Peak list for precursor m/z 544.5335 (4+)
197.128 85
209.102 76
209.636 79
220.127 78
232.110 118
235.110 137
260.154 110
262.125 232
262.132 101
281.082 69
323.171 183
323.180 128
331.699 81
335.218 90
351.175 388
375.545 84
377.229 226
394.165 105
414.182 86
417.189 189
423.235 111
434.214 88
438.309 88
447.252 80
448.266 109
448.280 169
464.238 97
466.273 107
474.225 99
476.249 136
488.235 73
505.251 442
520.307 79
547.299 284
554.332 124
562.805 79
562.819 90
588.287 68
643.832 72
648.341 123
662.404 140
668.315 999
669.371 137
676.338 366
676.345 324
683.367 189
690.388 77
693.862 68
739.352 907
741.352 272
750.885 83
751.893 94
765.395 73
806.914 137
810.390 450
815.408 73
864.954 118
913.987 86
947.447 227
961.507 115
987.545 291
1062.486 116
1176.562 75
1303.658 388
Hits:
1. AAAHPVEPVKIDHAAYAC[Carbamidomethyl]VR (prob. 0.99)
Elemental formula: C96H151N29O27S
Theoretical neutral mass: 2174.1055 Da
Error: -0.3 ppm
Explained intensity: 53%
Observed mass: 2174.105 Da
Matched peaks: 197.128 (internal-PV), 209.102 (y3-NH3 2+), 323.180 (a4), 351.175 (b4), 417.189 (y3-NH3), 434.214 (y3), 438.309 (internal-PVKI), 474.225 (y8 2+), 488.235 (y4-NH3), 505.251 (y4), 547.299 (b6), 588.287 (y10 2+), 648.341 (a7), 668.315 (y5), 676.338 (b7), 683.367 (b13 2+), 690.388 (internal-PVKIDH), 739.352 (y6), 810.390 (y7), 947.447 (y8), 1062.486 (y9), 1303.658 (y11)

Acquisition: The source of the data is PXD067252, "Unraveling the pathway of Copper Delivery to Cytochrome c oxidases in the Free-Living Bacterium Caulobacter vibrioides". The sample was obtained from Caulobacter vibrioides NA1000. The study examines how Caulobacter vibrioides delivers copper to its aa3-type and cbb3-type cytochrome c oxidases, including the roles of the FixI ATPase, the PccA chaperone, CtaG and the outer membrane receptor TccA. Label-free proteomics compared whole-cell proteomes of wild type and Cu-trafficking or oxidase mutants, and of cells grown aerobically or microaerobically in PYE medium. Sample details: strain: NA1000; material: whole cells. The proteins underwent trypsin digestion. The experiment used timsTOF Pro as its mass spectrometer.